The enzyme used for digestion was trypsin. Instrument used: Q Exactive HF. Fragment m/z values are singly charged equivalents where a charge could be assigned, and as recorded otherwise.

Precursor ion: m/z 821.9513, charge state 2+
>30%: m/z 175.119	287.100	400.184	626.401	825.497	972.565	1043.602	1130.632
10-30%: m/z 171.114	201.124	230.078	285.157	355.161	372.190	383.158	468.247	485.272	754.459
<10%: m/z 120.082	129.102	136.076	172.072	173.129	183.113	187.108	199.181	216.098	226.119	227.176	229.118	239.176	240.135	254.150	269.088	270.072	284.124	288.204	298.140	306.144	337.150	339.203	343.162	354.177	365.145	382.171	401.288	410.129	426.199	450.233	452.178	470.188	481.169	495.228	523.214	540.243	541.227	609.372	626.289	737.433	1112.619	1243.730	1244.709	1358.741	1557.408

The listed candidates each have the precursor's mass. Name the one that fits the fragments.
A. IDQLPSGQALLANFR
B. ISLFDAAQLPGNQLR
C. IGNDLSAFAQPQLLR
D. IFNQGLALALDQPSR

C, which is IGNDLSAFAQPQLLR.

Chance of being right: 0.99
Identified fragments: [(175.119, "y1 +R"), (288.204, "y2 +L"), (401.288, "y3 +L"), (626.401, "y5 +PQ"), (754.459, "y6 +Q"), (825.497, "y7 +A"), (972.565, "y8 +F"), (1043.602, "y9 +A"), (1130.632, "y10 +S"), (1243.730, "y11 +L"), (1358.741, "y12 +D"), (171.114, "b2 +IG"), (285.157, "b3 +N"), (400.184, "b4 +D"), (609.372, "y5-NH3"), (737.433, "y6-NH3"), (1112.619, "y10-H2O"), (382.171, "b4-H2O"), (383.158, "b4-NH3"), (372.190, "a4"), (172.072, "internal GN"), (173.129, "internal LS-CO"), (183.113, "internal LS-H2O"), (199.181, "internal LL-CO"), (201.124, "internal LS"), (226.119, "internal QP"), (227.176, "internal LL"), (229.118, "internal DL"), (230.078, "internal ND"), (287.100, "internal GND"), (306.144, "internal SAF"), (339.203, "internal PQL"), (343.162, "internal NDL"), (354.177, "internal QPQ"), (120.082, "imm. F")]